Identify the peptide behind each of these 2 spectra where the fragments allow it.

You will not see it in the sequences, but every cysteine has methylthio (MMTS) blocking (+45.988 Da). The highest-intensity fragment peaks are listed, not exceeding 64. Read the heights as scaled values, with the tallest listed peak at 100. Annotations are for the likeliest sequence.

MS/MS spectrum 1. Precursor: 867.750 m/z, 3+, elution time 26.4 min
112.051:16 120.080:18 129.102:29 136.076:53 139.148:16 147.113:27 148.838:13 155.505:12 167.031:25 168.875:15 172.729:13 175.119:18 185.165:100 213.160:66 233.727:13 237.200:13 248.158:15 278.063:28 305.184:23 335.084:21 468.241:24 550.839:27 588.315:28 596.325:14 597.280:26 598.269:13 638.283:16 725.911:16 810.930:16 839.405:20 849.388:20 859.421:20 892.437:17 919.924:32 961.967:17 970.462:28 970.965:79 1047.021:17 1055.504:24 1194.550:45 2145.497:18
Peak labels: {"147.113": "y1 +K", "248.158": "y2 +T", "305.184": "y3 +G", "468.241": "y4 +Y", "597.280": "y5 +E", "919.924": "y17^2", "970.462": "y18^2 +T", "1055.504": "y20^2 +GI", "213.160": "b2 +VI", "129.102": "y1-18", "892.437": "y8-17", "839.405": "y15-17^2", "185.165": "a2", "335.084": "CQG internal", "120.080": "imm F", "136.076": "imm Y", "970.965": "y18^2+i"}
Candidates, best first:
- VICQGITGSQGSFHTQQAIEYGTK at M+2 (confidence 0.90)

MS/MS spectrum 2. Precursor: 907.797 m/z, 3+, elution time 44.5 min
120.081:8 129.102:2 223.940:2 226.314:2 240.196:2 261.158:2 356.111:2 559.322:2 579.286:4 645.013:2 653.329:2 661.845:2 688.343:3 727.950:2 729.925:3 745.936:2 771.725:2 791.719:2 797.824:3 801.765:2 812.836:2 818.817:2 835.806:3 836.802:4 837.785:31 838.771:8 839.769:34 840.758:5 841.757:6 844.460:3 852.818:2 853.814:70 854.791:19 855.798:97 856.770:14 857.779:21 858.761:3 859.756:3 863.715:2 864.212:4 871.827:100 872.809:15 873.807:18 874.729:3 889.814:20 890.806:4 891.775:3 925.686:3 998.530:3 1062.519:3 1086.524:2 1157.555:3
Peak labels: {"261.158": "y2 +NK", "559.322": "y5 +GIQ", "844.460": "y8 +GLD", "1062.519": "y10 +M(ox)A", "1086.524": "b10", "1157.555": "b11 +A", "129.102": "y1-18", "998.530": "y10-64", "120.081": "imm F"}
Candidates, best first:
- FPDPAANPYLAFAALVM(ox)AGLDGIQNK at M+1 (confidence 0.60)

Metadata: Cleaved with trypsin. Instrument used: Orbitrap Exploris 480. Fragmentation used: HCD.